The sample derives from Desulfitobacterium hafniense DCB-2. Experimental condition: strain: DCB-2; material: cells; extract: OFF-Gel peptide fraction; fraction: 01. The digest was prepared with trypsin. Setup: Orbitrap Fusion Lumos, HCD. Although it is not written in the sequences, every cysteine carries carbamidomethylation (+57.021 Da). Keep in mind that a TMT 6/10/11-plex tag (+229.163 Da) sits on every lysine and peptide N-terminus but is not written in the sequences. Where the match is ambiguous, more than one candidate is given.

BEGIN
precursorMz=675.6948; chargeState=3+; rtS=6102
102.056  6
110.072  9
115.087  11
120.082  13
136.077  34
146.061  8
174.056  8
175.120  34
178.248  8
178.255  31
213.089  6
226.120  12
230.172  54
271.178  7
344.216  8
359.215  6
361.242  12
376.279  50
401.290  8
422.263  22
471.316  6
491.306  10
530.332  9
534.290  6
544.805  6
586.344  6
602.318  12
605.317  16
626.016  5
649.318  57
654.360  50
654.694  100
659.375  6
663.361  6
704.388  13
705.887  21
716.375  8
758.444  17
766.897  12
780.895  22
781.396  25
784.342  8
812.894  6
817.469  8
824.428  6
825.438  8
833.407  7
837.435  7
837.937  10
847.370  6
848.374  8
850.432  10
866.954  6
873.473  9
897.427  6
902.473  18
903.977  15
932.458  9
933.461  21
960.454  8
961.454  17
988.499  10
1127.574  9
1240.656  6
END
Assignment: M(+15.99)YEVIRDDVEELIR [very strong]
Molecular formula: C85[13C]4H146N21[15N]O29S
Precursor error: +8.6 ppm
Share of listed intensity explained: 41%
From protein: Site-specific DNA-methyltransferase (adenine-specific) (Dhaf_0179, B8FZG4)
Protein positions: 66-79
Neutral mass: 2024.063 Da
Fragment matches: 102.056: Imm-E, 136.077: Imm-Y, 175.120: y1, 230.172: cleaved tag, 271.178: y2-NH3, 401.290: y3, 530.332: y4, 605.317: b3-CH4SO, 654.360: p-CH4SO(3+), 654.694: p-CH4SO(3+) M+1, 659.375: y5, 704.388: b4-CH4SO, 758.444: y6, 812.894: b11(2+), 817.469: b5-CH4SO, 873.473: y7, 988.499: y8, 1127.574: y9-NH3, 1240.656: y10-NH3